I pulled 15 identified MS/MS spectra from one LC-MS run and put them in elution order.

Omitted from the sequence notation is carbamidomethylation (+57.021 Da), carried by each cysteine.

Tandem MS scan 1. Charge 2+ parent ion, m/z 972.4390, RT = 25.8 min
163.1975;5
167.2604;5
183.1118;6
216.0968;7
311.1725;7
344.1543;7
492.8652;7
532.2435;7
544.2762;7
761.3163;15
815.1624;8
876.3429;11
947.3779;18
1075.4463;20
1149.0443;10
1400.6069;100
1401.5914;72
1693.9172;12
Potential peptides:
* VTQNTPDIQADNDNAGDR (probable, 90%)
Mods: none | Calculated mass: 1942.8617 Da | Cleavages seen: 6 of 17
Annotated peaks: 1400.6069 [y13], 1075.4463 [y10], 947.3779 [y9], 761.3163 [y7], 876.3429 [y8], 544.2762 [b5], 216.0968 [int(NT)], 344.1543 [int(TQN)], 311.1725 [b3-H2O], 532.2435 [y5], 183.1118 [b2-H2O]

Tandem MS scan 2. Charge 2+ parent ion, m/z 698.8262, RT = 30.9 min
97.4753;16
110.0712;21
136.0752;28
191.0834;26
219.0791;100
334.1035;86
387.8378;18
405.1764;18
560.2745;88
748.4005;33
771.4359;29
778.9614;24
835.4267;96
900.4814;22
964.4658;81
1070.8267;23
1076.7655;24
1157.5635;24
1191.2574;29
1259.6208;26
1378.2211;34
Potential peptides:
* M[Oxidation]ADVESGAVM[Oxidation]NLK (probable, 90%)
Mods: oxidation on M1 and oxidation on M10 | Calculated mass: 1395.6374 Da | Cleavages seen: 5 of 12
Annotated peaks: 219.0791 [b2], 835.4267 [y8], 334.1035 [b3], 964.4658 [y9], 748.4005 [y7], 191.0834 [a2]

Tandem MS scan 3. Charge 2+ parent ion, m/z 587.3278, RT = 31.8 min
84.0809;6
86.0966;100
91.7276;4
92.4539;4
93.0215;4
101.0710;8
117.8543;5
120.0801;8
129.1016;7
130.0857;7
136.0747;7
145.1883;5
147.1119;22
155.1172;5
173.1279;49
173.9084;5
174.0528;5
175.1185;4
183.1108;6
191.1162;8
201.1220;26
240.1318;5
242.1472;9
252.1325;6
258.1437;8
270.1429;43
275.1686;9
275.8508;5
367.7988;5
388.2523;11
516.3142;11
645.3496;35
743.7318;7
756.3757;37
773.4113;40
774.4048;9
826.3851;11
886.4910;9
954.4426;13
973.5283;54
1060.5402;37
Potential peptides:
* LSSLQEQLQK (confident, 99%)
Mods: none | Calculated mass: 1172.6401 Da | Cleavages seen: 9 of 9
Annotated peaks: 86.0966 [imm L/I], 973.5283 [y8], 173.1279 [a2], 270.1429 [b3-H2O], 773.4113 [y6], 756.3757 [y6-NH3], 1060.5402 [y9], 645.3496 [y5], 201.1220 [b2], 147.1119 [y1], 516.3142 [y4], 388.2523 [y3], 242.1472 [int(LQ)], 886.4910 [y7], 275.1686 [y2], 101.0710 [imm Q], 258.1437 [y2-NH3], 130.0857 [y1-NH3], 129.1016 [y1-H2O], 84.0809 [imm K-NH3], 183.1108 [b2-H2O]

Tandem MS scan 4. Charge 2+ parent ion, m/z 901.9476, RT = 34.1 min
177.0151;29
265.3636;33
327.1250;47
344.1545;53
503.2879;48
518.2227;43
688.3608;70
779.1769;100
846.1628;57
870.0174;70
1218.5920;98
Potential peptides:
* QSQIQSNSEIGQDLQK (probable, 90%)
Mods: none | Calculated mass: 1801.8806 Da | Cleavages seen: 4 of 15
Annotated peaks: 1218.5920 [y11], 688.3608 [y6], 344.1545 [b3], 503.2879 [y4], 327.1250 [b3-NH3]

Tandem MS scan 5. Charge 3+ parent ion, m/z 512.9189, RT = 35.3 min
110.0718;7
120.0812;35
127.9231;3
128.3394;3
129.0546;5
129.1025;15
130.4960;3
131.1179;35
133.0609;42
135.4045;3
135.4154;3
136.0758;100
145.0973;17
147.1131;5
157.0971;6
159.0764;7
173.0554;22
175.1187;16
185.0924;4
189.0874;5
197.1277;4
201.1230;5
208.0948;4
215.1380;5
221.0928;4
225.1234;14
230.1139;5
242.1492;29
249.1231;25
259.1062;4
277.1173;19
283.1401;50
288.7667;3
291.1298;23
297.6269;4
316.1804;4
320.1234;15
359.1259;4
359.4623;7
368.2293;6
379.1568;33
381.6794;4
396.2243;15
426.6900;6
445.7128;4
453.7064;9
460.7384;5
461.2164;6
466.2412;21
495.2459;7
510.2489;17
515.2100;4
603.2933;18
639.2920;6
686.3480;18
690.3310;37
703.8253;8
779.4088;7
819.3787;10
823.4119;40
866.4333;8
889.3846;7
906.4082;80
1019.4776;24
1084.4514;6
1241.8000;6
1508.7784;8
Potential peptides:
* LQEFLSESHYQR (confident, 99%)
Mods: none | Calculated mass: 1535.7369 Da | Cleavages seen: 8 of 11
Annotated peaks: 136.0758 [imm Y], 906.4082 [y7], 690.3310 [y5], 120.0812 [imm F], 242.1492 [b2], 249.1231 [int(EF-CO)], 1019.4776 [y8], 466.2412 [y3], 277.1173 [int(EF)], 603.2933 [y4], 510.2489 [y8++], 175.1187 [y1], 225.1234 [b2-NH3], 819.3787 [y6], 453.7064 [y7++], 703.8253 [y11-NH3++], 889.3846 [y7-NH3], 110.0718 [imm H], 639.2920 [y10-H2O++], 201.1230 [int(LS)], 259.1062 [int(EF-H2O)]

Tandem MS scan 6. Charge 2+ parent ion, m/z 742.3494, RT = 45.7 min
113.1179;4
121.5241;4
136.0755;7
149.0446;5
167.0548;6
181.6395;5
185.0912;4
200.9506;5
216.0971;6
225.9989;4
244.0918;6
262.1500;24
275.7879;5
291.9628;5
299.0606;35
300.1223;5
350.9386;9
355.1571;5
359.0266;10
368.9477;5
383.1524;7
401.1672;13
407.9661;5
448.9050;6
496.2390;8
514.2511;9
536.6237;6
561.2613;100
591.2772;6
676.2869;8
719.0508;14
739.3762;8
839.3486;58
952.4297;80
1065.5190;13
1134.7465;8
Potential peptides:
* ESTTLIYDPSDSR (confident, 99%)
Mods: none | Calculated mass: 1482.6838 Da | Cleavages seen: 6 of 12
Annotated peaks: 561.2613 [y5], 952.4297 [y8], 839.3486 [y7], 262.1500 [y2], 1065.5190 [y9], 401.1672 [b4-H2O], 514.2511 [b5-H2O], 676.2869 [y6], 136.0755 [imm Y], 185.0912 [int(PS)]

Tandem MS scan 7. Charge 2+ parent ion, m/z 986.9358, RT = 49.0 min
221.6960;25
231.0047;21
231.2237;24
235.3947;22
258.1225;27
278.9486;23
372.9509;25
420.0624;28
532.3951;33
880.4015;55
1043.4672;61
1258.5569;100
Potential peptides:
* WAAEQESQYEAQTFER (probable, 90%)
Mods: none | Calculated mass: 1971.8599 Da | Cleavages seen: 4 of 15
Annotated peaks: 1258.5569 [y10], 1043.4672 [y8], 880.4015 [y7], 258.1225 [b2]

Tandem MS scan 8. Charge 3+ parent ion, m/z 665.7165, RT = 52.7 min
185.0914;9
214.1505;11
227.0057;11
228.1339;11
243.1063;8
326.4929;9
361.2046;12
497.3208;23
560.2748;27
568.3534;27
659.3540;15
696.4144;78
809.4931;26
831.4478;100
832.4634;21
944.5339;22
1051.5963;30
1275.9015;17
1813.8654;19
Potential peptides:
* RVAGLAQINQIGATQIVDK (probable, 90%)
Mods: none | Calculated mass: 1994.1273 Da | Cleavages seen: 7 of 18
Annotated peaks: 831.4478 [y8], 696.4144 [b7], 1051.5963 [b10], 568.3534 [b6], 809.4931 [b8], 497.3208 [b5], 944.5339 [y9], 361.2046 [y3], 228.1339 [int(IN)], 243.1063 [int(NQ)]

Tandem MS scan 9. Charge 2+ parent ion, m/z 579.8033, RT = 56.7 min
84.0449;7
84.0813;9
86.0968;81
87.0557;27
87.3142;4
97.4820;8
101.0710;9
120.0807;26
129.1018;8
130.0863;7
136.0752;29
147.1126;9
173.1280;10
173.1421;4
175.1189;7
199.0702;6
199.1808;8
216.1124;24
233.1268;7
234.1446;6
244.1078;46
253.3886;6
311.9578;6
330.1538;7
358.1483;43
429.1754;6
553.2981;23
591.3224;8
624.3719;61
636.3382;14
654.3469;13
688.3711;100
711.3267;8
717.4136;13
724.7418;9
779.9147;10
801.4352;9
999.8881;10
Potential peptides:
* GWNLPPLM[Oxidation]SK (confident, 99%)
Mods: oxidation on M8 | Calculated mass: 1157.5903 Da | Cleavages seen: 6 of 9
Annotated peaks: 688.3711 [y6], 86.0968 [imm L/I], 624.3719 [y6-CH4SO], 244.1078 [b2], 358.1483 [b3], 87.0557 [imm N], 216.1124 [a2], 147.1126 [y1], 84.0813 [imm K-NH3], 129.1018 [y1-H2O], 591.3224 [y5], 130.0863 [y1-NH3], 330.1538 [a3], 234.1446 [y2]

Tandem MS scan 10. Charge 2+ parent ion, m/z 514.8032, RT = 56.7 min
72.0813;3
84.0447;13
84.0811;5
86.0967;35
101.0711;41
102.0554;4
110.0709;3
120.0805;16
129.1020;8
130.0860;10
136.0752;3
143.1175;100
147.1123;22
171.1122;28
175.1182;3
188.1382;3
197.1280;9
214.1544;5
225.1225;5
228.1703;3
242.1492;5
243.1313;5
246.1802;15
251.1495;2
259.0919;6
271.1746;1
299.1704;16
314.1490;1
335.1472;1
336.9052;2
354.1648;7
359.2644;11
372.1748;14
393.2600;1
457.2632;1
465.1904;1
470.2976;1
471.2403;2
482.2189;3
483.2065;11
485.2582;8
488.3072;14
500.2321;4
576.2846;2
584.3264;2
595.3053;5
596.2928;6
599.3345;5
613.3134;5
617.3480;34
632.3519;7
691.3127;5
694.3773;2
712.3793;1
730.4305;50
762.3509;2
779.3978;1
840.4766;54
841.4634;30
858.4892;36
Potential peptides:
* GLQLEELVK (confident, 99%)
Mods: none | Calculated mass: 1027.5914 Da | Cleavages seen: 7 of 8
Annotated peaks: 143.1175 [a2], 840.4766 [y7-H2O], 730.4305 [y6], 101.0711 [imm Q], 858.4892 [y7], 86.0967 [imm L/I], 617.3480 [y5], 841.4634 [y7-NH3], 171.1122 [b2], 147.1123 [y1], 299.1704 [b3], 246.1802 [y2], 372.1748 [int(LEE)], 488.3072 [y4], 84.0447 [imm E-H2O], 359.2644 [y3], 130.0860 [y1-NH3], 129.1020 [y1-H2O], 485.2582 [int(LEEL)], 354.1648 [int(LEE-H2O)], 259.0919 [int(EE)], 599.3345 [y5-H2O], 225.1225 [int(LE-H2O)], 242.1492 [int(LQ)], 243.1313 [int(LE)], 84.0811 [imm K-NH3], 214.1544 [int(LQ-CO)], 500.2321 [int(QLEE)], 102.0554 [imm E], 72.0813 [imm V], 228.1703 [y2-H2O], 471.2403 [int(EELV)], 470.2976 [y4-H2O], 271.1746 [a3]

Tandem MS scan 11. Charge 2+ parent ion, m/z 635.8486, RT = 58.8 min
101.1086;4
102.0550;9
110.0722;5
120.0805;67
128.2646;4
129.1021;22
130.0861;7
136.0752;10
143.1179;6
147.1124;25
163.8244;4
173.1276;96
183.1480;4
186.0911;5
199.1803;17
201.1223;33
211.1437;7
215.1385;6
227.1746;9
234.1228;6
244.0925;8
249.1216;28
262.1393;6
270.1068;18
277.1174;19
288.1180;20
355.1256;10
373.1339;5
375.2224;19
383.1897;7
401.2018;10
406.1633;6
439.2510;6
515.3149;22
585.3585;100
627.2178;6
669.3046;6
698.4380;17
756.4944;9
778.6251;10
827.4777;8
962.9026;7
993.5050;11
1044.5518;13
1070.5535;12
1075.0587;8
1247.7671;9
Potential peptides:
* SIENEIPIIDK (confident, 99%)
Mods: none | Calculated mass: 1269.6816 Da | Cleavages seen: 7 of 10
Annotated peaks: 585.3585 [y5], 173.1276 [a2], 201.1223 [b2], 147.1124 [y1], 129.1021 [y1-H2O], 375.2224 [y3], 199.1803 [int(II-CO)], 698.4380 [y6], 1070.5535 [y9], 355.1256 [int(ENE-H2O)], 102.0550 [imm E], 227.1746 [int(II)], 827.4777 [y7], 244.0925 [int(EN)], 211.1437 [int(IP)], 130.0861 [y1-NH3], 439.2510 [int(PIID)], 262.1393 [y2], 669.3046 [b6-NH3], 373.1339 [int(ENE)], 183.1480 [int(IP-CO)]

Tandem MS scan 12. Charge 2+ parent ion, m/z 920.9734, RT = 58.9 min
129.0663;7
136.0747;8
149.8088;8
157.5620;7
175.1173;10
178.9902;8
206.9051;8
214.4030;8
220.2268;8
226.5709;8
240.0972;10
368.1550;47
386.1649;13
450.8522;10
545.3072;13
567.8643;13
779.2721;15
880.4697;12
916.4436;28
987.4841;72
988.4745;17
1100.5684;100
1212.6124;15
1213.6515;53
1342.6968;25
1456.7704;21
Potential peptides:
* EQQLEILANQEEQLR (confident, 99%)
Mods: none | Calculated mass: 1839.9327 Da | Cleavages seen: 8 of 14
Annotated peaks: 1100.5684 [y9], 987.4841 [y8], 1213.6515 [y10], 368.1550 [b3-H2O], 916.4436 [y7], 1342.6968 [y11], 545.3072 [y4], 386.1649 [b3], 240.0972 [b2-H2O], 175.1173 [y1]

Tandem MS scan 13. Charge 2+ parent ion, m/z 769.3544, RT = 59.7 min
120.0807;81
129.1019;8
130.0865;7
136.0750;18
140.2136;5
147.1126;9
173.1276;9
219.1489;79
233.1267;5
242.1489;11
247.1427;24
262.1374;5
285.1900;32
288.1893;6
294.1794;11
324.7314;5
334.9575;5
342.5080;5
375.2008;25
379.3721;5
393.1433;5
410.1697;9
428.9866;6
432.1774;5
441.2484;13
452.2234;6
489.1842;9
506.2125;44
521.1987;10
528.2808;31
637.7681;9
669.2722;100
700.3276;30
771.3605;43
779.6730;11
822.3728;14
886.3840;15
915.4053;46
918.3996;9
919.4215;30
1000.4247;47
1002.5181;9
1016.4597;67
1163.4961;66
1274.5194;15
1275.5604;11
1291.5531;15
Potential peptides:
* FVQYNDAGDSFFK (confident, 99%)
Mods: none | Calculated mass: 1536.6885 Da | Cleavages seen: 10 of 12
Annotated peaks: 120.0807 [imm F], 219.1489 [a2], 1163.4961 [y10], 1000.4247 [y9], 771.3605 [y7], 528.2808 [y4], 700.3276 [y6], 375.2008 [b3], 247.1427 [b2], 136.0750 [imm Y], 886.3840 [y8], 1291.5531 [y11], 1274.5194 [y11-NH3], 441.2484 [y3], 294.1794 [y2], 521.1987 [int(QYND)], 637.7681 [y11-NH3++], 147.1126 [y1], 129.1019 [y1-H2O], 130.0865 [y1-NH3]

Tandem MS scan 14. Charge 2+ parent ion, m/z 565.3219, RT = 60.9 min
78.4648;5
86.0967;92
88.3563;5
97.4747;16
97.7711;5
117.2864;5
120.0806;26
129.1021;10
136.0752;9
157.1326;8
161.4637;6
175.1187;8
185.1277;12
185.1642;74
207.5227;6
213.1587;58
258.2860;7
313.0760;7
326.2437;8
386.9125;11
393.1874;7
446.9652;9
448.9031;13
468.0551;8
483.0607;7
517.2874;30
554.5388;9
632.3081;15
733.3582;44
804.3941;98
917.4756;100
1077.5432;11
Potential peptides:
* VLIATDVWGR (confident, 99%)
Mods: none | Calculated mass: 1128.6291 Da | Cleavages seen: 6 of 9
Annotated peaks: 917.4756 [y8], 804.3941 [y7], 86.0967 [imm L/I], 185.1642 [a2], 213.1587 [b2], 733.3582 [y6], 517.2874 [y4], 632.3081 [y5], 185.1277 [int(IA)], 175.1187 [y1], 157.1326 [int(IA-CO)], 326.2437 [b3]

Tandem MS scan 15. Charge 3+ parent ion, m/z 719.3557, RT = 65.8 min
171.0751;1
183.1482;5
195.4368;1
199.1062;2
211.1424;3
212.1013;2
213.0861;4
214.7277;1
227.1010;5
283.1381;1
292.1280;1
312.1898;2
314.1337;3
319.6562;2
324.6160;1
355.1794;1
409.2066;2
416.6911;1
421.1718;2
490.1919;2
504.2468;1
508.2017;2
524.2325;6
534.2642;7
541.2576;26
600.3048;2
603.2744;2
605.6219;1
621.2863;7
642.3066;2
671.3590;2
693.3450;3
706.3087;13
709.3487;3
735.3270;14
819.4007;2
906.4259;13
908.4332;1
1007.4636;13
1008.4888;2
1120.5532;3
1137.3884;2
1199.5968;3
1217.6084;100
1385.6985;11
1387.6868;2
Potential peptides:
* [Acetyl]-STPESLNPAPLTSLGDHSYK (probable, 90%)
Mods: acetylation on the N-terminus | Calculated mass: 2155.0433 Da | Cleavages seen: 9 of 19
Annotated peaks: 1217.6084 [y11], 541.2576 [int(PESLN)], 706.3087 [y6], 906.4259 [y8], 1007.4636 [y9], 1385.6985 [y13], 534.2642 [y4], 183.1482 [int(PL-CO)], 227.1010 [int(PE)], 213.0861 [b2-H2O], 1199.5968 [y11-H2O], 1120.5532 [y10], 211.1424 [int(PL)], 693.3450 [y13++], 314.1337 [int(PES)], 819.4007 [y7], 212.1013 [int(NP)], 312.1898 [int(PLT)], 600.3048 [y11-H2O++], 199.1062 [y3++], 504.2468 [y9++], 283.1381 [int(NPA)]

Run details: Organism(s): Paramecium tetraurelia. The study asks how the Paramecium PiggyMac (Pgm) domesticated transposase and its PgmL partners are targeted during programmed DNA elimination. Proximity labelling proteomes of Pgm and PgmL4a revealed condensin I subunits, and immunoprecipitations of a developmental condensin tested its physical links to the cleavage machinery. Protease for the digest: trypsin. What were the spectra measured on? timsTOF Pro 2.